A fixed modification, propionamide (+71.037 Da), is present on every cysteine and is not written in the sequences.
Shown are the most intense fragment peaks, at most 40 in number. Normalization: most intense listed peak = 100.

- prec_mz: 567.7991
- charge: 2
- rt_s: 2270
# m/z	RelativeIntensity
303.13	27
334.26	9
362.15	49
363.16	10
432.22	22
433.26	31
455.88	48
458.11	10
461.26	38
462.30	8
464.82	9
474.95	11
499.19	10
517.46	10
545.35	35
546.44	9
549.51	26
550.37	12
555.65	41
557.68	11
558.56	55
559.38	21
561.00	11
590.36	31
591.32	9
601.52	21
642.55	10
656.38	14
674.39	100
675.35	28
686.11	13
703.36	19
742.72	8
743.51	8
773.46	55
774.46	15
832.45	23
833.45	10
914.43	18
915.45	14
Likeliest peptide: (-17.03)-QLHVEIEQR, 0.99
Formula: C49H79N15O16 | Error: +0.6 ppm | Share of listed intensity explained: 68% | Bond coverage: 6 of 8 | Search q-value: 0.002 | Neutral mass: 1133.584 Da | Stretches of unproven order: Q1-L2, Q8-R9
Fragment ions: 303.13 [y2]; 432.22 [y3]; 545.35 [y4]; 674.39 [y5]; 773.46 [y6]; 455.88 [y7++]; 362.15 [b3]; 461.26 [b4]; 590.36 [b5]; 703.36 [b6]; 832.45 [b7]; 656.38 [y5-H2O]; 334.26 [a3]; 558.56 [precursor-H2O++]; 363.16 [b3 isotope]; 462.30 [b4 isotope]; 546.44 [y4 isotope]; 591.32 [b5 isotope]; 675.35 [y5 isotope]; 774.46 [y6 isotope]; 833.45 [b7 isotope]

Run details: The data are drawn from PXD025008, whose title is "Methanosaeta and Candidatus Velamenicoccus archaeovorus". Sample details: run type: fraction series; organism: Methanosaeta and Candidatus Velamenicoccus archaeovorus (enrichment culture); material: cells; medium: methanogenic medium with limonene as carbon source; extract: 10 000 S pellet (10kS cells); fraction: gel slice 10. Peptides were produced with trypsin as the protease. Instrument and fragmentation method: LTQ Orbitrap Velos, CID. Expect fragment mass errors of up to 0.5 m/z.